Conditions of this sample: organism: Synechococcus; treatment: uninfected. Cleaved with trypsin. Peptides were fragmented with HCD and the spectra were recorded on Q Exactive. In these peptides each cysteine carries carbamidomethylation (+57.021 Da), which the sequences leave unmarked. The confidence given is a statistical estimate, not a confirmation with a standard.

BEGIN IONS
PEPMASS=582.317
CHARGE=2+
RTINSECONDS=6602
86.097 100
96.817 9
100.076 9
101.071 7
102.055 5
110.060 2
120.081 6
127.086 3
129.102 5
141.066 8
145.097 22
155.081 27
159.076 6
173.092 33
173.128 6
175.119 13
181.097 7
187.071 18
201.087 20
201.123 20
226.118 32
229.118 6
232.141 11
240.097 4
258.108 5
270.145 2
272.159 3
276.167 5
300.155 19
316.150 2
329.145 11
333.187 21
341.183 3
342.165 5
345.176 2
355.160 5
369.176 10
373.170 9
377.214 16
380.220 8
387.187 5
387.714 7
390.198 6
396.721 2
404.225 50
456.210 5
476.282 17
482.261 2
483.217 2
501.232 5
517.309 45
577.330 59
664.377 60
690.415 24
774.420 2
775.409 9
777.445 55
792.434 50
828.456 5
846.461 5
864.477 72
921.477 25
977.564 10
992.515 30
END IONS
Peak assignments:
  86.097 imm. L/I
  159.076 a(2)
  173.128 int. LS-CO
  175.119 y(1)
  187.071 b(2)
  201.123 int. LS
  229.118 int. DL
  272.159 a(3)
  276.167 y(2)
  300.155 b(3)
  316.150 int. DLS
  369.176 b(4)-H2O
  377.214 y(3)
  380.220 y(7)-H2O++
  387.187 b(4)
  456.210 b(5)-H2O
  476.282 y(4)
  577.330 y(5)
  690.415 y(6)
  777.445 y(7)
  846.461 y(8)-H2O
  864.477 y(8)
  977.564 y(9)
Likeliest peptide: ADLSSLTVTTR (high)
Modified residues: none
Chemical formula: C48H86N14O19
Intensity explained: 46%
Cleavages seen: 9 of 10
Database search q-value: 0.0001
Neutral mass: 1162.619 Da
Residues the ladder does not order: A1-D2
Further peaks fit a co-eluting peptide: ATAEQFLATGR/2 at m/z 582.80, with b(2) 173.092, y(2) 232.141, y(3) 333.187, b(4) 373.170, y(4) 404.225, b(5) 501.232, y(5) 517.309, y(6) 664.377, y(7) 792.434, y(8) 921.477, y(9) 992.515